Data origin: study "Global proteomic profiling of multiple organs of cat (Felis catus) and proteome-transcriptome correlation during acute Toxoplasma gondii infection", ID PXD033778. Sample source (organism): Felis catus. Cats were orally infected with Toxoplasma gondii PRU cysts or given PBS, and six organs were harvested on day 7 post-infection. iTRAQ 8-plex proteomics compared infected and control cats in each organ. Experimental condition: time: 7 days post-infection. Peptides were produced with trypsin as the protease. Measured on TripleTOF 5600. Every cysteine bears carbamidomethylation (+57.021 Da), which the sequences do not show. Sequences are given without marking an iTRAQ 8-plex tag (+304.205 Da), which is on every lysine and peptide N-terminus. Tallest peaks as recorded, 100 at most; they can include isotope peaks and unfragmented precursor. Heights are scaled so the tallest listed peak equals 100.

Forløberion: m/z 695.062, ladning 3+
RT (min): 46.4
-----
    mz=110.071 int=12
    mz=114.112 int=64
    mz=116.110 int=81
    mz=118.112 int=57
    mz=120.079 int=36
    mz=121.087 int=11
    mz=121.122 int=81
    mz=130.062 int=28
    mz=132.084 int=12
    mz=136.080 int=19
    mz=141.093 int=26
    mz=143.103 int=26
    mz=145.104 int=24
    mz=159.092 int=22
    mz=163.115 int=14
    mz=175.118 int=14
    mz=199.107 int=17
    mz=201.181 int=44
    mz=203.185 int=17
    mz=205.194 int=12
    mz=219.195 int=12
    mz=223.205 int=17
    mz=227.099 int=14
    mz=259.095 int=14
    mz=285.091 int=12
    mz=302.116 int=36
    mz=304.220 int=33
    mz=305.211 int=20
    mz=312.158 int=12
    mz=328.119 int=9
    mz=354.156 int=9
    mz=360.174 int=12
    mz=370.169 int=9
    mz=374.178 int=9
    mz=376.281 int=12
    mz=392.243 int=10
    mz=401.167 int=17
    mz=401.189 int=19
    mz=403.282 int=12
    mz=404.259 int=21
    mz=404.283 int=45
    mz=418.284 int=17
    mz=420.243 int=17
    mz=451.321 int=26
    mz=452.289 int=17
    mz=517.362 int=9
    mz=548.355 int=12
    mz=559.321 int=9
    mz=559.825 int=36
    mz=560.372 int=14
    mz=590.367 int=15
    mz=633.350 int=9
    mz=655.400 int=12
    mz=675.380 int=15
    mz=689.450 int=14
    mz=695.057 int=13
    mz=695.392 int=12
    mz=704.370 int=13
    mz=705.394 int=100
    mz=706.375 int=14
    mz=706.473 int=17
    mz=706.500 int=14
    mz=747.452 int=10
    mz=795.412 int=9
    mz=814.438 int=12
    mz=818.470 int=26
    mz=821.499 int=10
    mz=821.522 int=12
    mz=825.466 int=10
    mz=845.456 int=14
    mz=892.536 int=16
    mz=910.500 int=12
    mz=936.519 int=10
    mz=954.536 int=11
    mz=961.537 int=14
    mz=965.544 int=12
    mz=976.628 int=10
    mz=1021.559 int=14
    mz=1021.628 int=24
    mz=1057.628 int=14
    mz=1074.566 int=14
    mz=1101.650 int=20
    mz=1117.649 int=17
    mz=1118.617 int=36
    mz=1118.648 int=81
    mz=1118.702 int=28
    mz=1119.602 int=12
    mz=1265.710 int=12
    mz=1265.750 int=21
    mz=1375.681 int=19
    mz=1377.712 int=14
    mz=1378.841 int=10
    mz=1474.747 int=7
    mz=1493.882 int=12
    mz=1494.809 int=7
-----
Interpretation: VWDLFPEADKVR
Estimated probability: 99%
PTMs: only the fixed ones | Elemental formula: C83[13C]14H151N23[15N]2O25 | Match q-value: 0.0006
Ions assigned: 705.394 (b3), 116.110 (tag reporter), 121.122 (tag reporter), 1118.648 (y7), 114.112 (tag reporter), 118.112 (tag reporter), 404.283 (b1), 559.825 (y7++), 818.470 (b4), 159.092 (W immonium), 892.536 (y5), 590.367 (b2), 175.118 (y1), 706.500 (y3), 689.450 (y3-NH3), 1377.712 (b9), 376.281 (a1), 821.522 (y4), 965.544 (b5), 1265.710 (y8), 633.350 (y8++)